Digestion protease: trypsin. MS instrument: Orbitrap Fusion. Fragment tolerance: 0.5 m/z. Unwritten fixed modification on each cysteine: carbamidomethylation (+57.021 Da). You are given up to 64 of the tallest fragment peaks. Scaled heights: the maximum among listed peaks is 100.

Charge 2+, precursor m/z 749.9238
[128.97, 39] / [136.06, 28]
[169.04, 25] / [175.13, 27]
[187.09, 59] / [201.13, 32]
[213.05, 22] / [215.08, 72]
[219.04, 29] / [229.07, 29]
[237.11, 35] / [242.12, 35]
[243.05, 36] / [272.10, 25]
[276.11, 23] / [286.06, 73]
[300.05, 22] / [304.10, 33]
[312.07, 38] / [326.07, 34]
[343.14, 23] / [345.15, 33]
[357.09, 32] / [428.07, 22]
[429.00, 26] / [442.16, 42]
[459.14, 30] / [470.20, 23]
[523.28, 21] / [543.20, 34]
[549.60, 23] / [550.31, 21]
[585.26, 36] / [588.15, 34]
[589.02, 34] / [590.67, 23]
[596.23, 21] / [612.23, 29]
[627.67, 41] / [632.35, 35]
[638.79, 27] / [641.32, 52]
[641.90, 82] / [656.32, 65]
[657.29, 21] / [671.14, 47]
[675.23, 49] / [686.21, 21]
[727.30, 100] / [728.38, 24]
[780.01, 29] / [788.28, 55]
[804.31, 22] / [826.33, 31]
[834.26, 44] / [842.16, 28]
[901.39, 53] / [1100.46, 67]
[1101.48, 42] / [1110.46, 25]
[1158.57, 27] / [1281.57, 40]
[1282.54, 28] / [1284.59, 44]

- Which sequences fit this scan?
  - TIAICNVALTVPAR - 99%

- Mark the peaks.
  727.30 (y7), 286.06 (b3), 215.08 (b2), 1100.46 (y10), 656.32 (y6), 187.09 (a2), 1284.59 (y12), 1101.48 (y10 M+1), 442.16 (y4), 543.20 (y5), 826.33 (y8), 229.07 (y2-NH3), 175.13 (y1), 728.38 (y7 M+1), 343.14 (y3), 657.29 (y6 M+1)

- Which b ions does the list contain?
  b2 and b3.